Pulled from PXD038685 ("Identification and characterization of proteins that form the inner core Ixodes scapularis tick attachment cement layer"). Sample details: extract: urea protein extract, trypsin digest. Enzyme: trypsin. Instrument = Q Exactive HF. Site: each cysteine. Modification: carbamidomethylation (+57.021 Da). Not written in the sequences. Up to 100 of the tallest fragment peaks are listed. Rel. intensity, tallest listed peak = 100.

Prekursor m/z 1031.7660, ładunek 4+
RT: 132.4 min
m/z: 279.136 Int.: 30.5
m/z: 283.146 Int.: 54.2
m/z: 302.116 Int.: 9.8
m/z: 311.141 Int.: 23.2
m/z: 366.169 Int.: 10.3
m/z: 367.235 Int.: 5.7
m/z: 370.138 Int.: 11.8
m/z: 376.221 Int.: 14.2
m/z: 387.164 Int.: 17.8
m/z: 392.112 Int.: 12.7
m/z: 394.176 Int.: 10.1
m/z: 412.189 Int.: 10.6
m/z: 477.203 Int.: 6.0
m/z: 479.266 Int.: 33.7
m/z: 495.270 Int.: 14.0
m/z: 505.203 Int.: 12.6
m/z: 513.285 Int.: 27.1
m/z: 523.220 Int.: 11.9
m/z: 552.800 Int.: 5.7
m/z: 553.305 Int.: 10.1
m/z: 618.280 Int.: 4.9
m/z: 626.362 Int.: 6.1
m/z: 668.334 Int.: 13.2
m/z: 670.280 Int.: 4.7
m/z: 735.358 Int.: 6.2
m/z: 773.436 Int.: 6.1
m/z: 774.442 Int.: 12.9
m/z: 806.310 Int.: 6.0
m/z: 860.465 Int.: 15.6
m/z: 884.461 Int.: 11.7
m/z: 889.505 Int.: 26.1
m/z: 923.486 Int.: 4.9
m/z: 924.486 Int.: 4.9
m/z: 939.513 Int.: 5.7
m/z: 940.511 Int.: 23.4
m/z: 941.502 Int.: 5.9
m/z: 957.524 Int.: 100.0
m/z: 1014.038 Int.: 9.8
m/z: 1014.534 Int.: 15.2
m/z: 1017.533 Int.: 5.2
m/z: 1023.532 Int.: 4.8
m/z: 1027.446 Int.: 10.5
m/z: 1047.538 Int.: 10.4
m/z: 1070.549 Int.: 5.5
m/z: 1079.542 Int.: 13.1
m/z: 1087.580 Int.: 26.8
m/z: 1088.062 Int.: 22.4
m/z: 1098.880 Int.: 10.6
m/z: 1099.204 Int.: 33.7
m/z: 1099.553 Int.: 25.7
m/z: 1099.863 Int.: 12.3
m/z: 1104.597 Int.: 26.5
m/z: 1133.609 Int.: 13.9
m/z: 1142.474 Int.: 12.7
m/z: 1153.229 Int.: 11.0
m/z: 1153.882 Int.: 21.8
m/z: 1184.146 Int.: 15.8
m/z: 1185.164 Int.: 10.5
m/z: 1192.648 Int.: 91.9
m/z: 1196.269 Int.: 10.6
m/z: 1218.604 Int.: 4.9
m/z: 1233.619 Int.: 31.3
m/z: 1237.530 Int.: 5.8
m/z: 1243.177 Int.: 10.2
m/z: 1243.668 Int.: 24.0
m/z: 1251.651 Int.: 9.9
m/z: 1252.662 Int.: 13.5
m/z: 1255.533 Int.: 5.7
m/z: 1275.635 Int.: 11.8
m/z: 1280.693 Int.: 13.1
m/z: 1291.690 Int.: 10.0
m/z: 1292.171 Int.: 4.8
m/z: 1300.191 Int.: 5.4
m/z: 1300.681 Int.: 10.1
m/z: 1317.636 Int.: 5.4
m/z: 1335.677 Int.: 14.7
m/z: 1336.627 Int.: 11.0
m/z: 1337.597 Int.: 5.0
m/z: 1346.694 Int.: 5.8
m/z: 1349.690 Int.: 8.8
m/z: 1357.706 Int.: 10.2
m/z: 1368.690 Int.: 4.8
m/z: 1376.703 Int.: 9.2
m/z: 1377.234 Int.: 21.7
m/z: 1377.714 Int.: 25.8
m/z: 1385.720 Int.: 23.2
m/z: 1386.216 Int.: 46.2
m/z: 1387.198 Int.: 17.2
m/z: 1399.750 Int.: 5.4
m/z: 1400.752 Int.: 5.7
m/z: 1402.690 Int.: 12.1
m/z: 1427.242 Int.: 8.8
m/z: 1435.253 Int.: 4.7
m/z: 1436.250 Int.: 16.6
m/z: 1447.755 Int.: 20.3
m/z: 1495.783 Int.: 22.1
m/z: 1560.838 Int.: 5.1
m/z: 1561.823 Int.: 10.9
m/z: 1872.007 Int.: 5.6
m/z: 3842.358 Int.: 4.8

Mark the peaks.
283.15 (a2+), 302.12 (internal WD), 311.14 (b2+), 376.22 (y3+), 387.16 (internal GNNT), 394.18 (b3-H2O+), 412.19 (b3+), 479.27 (y8++), 495.27 (y4-H2O+), 513.29 (y4+), 523.22 (b4-H2O+), 552.80 (y9++), 626.36 (y5+), 670.28 (b5+), 773.44 (y6+), 860.47 (y7+), 939.51 (y8-H2O+), 940.51 (y15++), 957.52 (y8+), 1014.04 (y16++), 1014.53 (y16++ M+1), 1087.58 (y17++), 1104.60 (y9+), 1184.15 (y19-NH3++), 1192.65 (y19++), 1237.53 (b10-H2O+), 1243.18 (y20++), 1243.67 (y20++ M+1), 1251.65 (y10+), 1252.66 (y10+ M+1), 1255.53 (b10+), 1291.69 (y21-NH3++), 1300.19 (y21++), 1337.60 (b11-NH3+), 1376.70 (y23-H2O++), 1385.72 (y23++), 1386.22 (y23++ M+1), 1435.25 (y24++), 1495.78 (y12+)

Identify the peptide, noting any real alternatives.
1. FYTEEGNWDLVGNNTPIFFIRDPFFFPSFIHTQK 99%